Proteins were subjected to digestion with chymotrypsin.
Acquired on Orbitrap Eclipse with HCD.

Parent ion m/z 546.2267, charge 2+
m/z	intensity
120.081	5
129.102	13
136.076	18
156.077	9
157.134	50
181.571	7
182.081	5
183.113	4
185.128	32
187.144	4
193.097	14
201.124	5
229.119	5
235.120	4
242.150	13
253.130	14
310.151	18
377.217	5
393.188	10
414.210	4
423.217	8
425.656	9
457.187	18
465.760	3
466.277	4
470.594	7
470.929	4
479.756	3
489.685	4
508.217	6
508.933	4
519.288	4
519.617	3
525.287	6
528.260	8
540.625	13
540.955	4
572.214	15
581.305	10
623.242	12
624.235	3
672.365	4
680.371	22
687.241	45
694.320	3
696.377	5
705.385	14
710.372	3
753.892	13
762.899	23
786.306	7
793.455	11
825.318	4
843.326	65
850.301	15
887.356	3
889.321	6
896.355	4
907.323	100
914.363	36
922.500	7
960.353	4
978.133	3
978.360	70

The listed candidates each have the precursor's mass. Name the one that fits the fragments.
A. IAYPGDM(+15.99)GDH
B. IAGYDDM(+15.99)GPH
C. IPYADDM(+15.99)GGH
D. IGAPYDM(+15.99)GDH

B
A count of matched b and y ions gives 5 for A, 13 for B, 3 for C and 6 for D.

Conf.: 0.99
Fragment assignments:
y8 907.32
y9 978.36
y8-CH4SO 843.33
a2 157.13
y6 687.24
y9-CH4SO 914.36
b2 185.13
y3 310.15
Y immonium 136.08
y4 457.19
y7 850.30
y5 572.21
y2 253.13
b3 242.15
y6-CH4SO 623.24
y4-CH4SO 393.19
y7^2 425.66
y1 156.08
y7-CH4SO 786.31
y8-H2O 889.32
y5-CH4SO 508.22
y9-H2O 960.35
y2-H2O 235.12
y9^2 489.69